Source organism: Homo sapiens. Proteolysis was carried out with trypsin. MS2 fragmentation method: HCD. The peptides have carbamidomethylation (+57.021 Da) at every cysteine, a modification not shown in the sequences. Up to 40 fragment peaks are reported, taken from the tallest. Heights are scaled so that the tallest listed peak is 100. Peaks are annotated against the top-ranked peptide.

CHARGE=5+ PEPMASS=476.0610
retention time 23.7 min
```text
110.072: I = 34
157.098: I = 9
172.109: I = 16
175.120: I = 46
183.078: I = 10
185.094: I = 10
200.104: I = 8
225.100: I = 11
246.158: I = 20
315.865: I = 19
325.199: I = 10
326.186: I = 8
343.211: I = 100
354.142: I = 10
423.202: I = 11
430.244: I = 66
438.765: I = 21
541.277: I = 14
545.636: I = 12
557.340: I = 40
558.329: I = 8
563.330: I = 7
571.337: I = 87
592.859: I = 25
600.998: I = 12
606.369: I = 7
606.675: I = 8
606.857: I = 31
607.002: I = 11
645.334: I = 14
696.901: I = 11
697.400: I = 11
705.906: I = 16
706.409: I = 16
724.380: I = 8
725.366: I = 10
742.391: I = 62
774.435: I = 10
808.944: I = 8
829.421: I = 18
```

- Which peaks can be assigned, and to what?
  - y(1), 175.120
- y(2), 246.158
- y(3), 343.211
- y(3)(2+), 172.109
- y(4), 430.244
- y(6), 645.334
- y(7), 742.391
- y(8), 829.421
- b(2), 200.104
- b(8)(2+), 438.765
- b(9)(3+), 325.199
- b(11)(2+), 571.337
- b(12)(2+), 606.857
- b(14)(2+), 705.906
- b(15)(2+), 774.435
- b(16)(3+), 545.636
- b(18)(3+), 607.002
- y(3)-NH3, 326.186
- y(5)-NH3, 541.277
- y(7)-H2O, 724.380
- y(7)-NH3, 725.366
- b(2)-NH3, 183.078
- b(14)-H2O(2+), 696.901
- b(16)-H2O(2+), 808.944
- int(SP-CO), 157.098
- int(SP), 185.094
- int(HS), 225.100
- int(PTHS), 423.202
- imm(H), 110.072
- b(14)-H2O(2+) iso1, 697.400
- b(14)(2+) iso1, 706.409

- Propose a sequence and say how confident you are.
  * AQGIRPRPPPAAPTHSPSQSPAR 99%